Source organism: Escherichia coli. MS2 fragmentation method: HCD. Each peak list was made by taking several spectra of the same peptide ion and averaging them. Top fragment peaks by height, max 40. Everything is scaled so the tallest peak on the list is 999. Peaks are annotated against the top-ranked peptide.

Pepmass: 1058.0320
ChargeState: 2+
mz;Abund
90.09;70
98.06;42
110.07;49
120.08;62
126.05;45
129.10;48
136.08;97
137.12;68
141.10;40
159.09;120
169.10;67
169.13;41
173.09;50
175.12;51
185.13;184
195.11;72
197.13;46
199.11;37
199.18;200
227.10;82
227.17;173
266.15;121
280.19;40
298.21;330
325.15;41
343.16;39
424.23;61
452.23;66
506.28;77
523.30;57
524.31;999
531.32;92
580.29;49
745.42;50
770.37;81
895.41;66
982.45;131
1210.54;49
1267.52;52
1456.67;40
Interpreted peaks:
185.13 → y1
298.21 → y2
524.31 → y4
770.37 → y6
982.45 → y8
1210.54 → y10
895.41 → y15++
227.17 → b2
199.18 → a2
141.10 → int(PA-CO)
169.10 → int(PA)
169.13 → int(VP-CO)
195.11 → int(PP)
197.13 → int(VP)
199.11 → int(PE-CO)
227.10 → int(PE)
266.15 → int(PPA)
452.23 → int(PPAW)
580.29 → int(PPAWQ)
159.09 → immonium W
Candidate: LLVPPAWQNNPDMDPELR[Label:13C(6)15N(4)] (strong, 90%)